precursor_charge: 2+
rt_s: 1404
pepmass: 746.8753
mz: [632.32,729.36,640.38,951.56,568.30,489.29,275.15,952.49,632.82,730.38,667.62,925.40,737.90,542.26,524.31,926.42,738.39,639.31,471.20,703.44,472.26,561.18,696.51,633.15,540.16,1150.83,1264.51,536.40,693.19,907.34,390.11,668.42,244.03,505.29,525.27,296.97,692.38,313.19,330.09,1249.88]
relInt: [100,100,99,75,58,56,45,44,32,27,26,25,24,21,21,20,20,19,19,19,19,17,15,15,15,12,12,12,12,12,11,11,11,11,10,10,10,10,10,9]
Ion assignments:
471.20 y4
524.31 b6-H2O
542.26 b6
568.30 y5
632.32 y12++
639.31 b7
696.51 y6
703.44 y14++
737.90 p-H2O++
907.34 b10-H2O
925.40 b10
951.56 y9
952.49 y9 isotope
Sequence: SAAPSQPSAQPQPAR
Certainty: almost certain, 99%
PTMs: none | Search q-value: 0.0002 | Source protein: Centrosomal protein of 162 kDa (AB1Y20_006946, A0AB34IZG7) | Measured neutral mass: 1491.736 Da | Order not shown by the fragments: P4-Q6, S8-A9, Q12-R15

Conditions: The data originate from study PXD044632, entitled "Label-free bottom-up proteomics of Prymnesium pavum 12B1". The sample derives from Prymnesium parvum. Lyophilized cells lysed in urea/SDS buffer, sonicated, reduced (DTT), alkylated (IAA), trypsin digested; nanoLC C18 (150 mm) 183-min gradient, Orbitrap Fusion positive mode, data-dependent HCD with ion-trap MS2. Protease used: trypsin. Acquisition: CID on Orbitrap Fusion. MS2 resolution: low (0.5 m/z tolerance).